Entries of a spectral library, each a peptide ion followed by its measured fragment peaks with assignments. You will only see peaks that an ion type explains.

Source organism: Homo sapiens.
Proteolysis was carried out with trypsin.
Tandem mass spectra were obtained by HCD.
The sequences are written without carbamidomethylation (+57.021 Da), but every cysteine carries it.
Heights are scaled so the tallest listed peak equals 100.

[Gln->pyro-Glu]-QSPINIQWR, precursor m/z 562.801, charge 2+
101.072	3	imm. Q
158.093	12	y1-NH3
171.077	4	a2
175.120	62	y1
183.150	90	internal PI-CO
185.093	4	internal SP
200.140	8	internal IN-CO
211.145	19	internal PI
228.136	15	internal IN
242.152	3	internal IQ
278.115	26	b3-H2O
296.125	37	b3
325.189	53	internal PIN
344.170	4	y2-NH3
361.199	41	y2
381.216	19	a4
409.211	13	b4
455.251	12	y7-NH3²⁺
463.766	24	y7²⁺
471.245	10	y3-H2O
472.234	4	y3-NH3
489.259	74	y3
523.251	4	b5
602.343	51	y4
636.334	11	b6
716.387	100	y5
829.473	18	y6
Conf.: very high, 99%